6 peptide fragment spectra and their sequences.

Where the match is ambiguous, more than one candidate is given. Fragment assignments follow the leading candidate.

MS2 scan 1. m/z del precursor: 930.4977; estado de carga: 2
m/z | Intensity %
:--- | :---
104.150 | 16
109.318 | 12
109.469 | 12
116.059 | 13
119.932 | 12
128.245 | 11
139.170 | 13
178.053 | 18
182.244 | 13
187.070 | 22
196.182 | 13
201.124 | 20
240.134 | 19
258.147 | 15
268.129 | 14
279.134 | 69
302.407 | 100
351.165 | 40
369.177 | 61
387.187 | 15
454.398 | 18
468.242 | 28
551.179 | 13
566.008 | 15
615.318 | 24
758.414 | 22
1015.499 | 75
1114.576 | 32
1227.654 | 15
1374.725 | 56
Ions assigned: 187.070 b2, 258.147 a3, 268.129 b3-H2O, 369.177 b4-H2O, 387.187 b4, 468.242 b5-H2O, 615.318 b6-H2O, 758.414 y7, 1015.499 y9, 1114.576 y10, 1227.654 y11, 1374.725 y12
First choice: EGVTVFLVEQNANQALK - fairly high
Modifications: none
Molecular formula: C82H134N22O27

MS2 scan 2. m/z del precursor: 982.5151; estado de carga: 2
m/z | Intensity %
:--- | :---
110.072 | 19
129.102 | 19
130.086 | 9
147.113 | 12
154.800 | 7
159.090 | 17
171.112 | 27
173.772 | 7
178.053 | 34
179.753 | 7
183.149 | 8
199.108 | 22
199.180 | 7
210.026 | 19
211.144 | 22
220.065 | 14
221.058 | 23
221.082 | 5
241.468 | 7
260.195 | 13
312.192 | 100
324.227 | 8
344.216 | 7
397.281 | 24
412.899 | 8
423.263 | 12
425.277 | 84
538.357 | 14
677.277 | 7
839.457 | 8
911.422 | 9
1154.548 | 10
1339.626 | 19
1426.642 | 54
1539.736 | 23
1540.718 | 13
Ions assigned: 129.102 y1-H2O, 130.086 y1-NH3, 147.113 y1, 171.112 a2, 183.149 internal-PL-CO, 199.108 b2, 211.144 internal-PL, 260.195 y2, 312.192 b3, 324.227 internal-PLI, 397.281 a4, 423.263 y3, 425.277 b4, 538.357 b5, 839.457 y7, 1154.548 y10, 1339.626 y12, 1426.642 y13, 1539.736 y14
First choice: TPLIISGQAEDSSELYIK - high
Modifications: none
Molecular formula: C87H142N20O31

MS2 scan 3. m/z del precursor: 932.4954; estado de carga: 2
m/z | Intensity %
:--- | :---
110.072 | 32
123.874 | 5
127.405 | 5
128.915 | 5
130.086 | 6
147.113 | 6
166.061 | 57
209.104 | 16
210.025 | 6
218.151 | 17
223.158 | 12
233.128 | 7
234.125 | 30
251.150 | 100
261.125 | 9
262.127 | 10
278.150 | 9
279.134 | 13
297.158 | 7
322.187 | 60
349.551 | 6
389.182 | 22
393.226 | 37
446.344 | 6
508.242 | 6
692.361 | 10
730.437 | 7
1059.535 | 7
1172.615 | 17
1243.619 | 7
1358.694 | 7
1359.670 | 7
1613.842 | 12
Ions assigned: 110.072 imm. H, 130.086 y1-NH3, 147.113 y1, 209.104 internal-HA, 218.151 y2, 223.158 a2, 251.150 b2, 322.187 b3, 393.226 b4, 1059.535 y10, 1172.615 y11, 1358.694 y13, 1613.842 y16
First choice: IHAALDALDVDDVNALAK - fairly high
Modifications: none
Molecular formula: C81H134N22O28

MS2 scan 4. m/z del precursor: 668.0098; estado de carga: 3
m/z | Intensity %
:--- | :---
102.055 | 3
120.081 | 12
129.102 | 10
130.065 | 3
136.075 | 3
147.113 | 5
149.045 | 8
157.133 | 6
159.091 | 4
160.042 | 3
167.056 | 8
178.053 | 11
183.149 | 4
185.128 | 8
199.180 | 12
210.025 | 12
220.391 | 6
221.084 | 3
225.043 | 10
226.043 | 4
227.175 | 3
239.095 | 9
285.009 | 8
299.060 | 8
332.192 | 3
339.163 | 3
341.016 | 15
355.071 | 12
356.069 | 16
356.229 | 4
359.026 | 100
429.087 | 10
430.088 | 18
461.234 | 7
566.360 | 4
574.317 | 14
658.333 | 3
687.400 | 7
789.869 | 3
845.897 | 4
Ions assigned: 102.055 imm. E, 120.081 imm. F, 129.102 y1-H2O, 147.113 y1, 332.192 y3, 356.229 b3, 461.234 y4, 566.360 b5, 574.317 y5, 687.400 y6
First choice: KINPIFDENDELIENAK - fairly high
Modifications: none
Molecular formula: C88H140N22O31
Protein match: Dynein axonemal heavy chain 12 (DNAH12, Q6ZR08)
Location: 582-598

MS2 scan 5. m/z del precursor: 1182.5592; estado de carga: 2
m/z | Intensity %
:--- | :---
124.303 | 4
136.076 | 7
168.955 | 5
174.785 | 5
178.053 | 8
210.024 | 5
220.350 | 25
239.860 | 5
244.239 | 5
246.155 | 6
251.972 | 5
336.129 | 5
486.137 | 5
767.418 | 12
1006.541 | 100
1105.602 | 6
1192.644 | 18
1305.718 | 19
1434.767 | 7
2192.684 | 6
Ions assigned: 136.076 imm. Y, 246.155 y2, 767.418 y7, 1006.541 y10, 1105.602 y11, 1192.644 y12, 1305.718 y13, 1434.767 y14
First choice: SGYTGEDGYEISVPAAHAEALAR - fairly high
Modifications: none
Molecular formula: C102H154N28O37

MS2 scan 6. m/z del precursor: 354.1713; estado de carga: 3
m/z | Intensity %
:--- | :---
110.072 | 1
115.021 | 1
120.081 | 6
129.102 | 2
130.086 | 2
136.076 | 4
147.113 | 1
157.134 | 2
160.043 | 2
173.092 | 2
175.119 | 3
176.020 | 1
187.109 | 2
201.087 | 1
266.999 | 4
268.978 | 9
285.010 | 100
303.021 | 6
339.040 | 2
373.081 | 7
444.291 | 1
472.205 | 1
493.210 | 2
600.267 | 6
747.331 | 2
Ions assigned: 110.072 imm. H, 120.081 imm. F, 157.134 a2, 175.119 y1, 472.205 y3, 600.267 y5, 747.331 y6
First choice: LAEFGAC(cam)HR - fairly high
Modifications: carbamidomethylation on C7
Molecular formula: C45H69N15O13S

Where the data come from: The proteins were cleaved with trypsin. Spectrometer: Orbitrap Fusion. Fragments with a clear isotope pattern were recalculated as singly charged ions.